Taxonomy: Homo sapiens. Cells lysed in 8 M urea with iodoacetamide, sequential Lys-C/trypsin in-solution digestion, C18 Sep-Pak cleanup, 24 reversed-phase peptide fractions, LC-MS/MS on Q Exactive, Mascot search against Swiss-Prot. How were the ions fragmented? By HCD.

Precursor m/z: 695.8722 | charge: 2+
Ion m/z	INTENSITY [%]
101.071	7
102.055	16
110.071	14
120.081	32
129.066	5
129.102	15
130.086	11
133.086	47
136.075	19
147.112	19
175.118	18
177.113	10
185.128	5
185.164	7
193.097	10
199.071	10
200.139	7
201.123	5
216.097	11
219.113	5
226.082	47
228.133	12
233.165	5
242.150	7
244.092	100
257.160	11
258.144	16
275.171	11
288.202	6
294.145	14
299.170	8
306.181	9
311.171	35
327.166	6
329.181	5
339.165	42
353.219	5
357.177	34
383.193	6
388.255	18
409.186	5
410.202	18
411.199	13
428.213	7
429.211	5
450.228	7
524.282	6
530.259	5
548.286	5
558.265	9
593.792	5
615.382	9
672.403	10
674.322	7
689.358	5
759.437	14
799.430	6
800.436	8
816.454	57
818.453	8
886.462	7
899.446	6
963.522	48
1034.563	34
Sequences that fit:
* ENIAFGSGGGLLQK (99%)
Chemical formula: C61H99N17O20; Precursor mass error: +3.3 ppm; Share of listed intensity explained: 66%; Protein: Nicotinamide phosphoribosyltransferase (NAMPT, P43490); Residues: 376-389
Peak annotations:
101.071  imm(Q)
102.055  a1
120.081  imm(F)
129.102  y1-18
130.086  y1-17
147.112  y1
185.128  internal IA
200.139  internal NI-28
216.097  a2
219.113  internal AF
226.082  b2-18
228.133  internal NI
242.150  internal LQ
244.092  b2
257.160  y2-18
258.144  y2-17
275.171  y2
299.170  internal NIA
329.181  a3
339.165  b3-18
357.177  b3
388.255  y3
410.202  b4-18
428.213  b4
615.382  y6
672.403  y7
759.437  y8
799.430  y9-17
816.454  y9
963.522  y10
1034.563  y11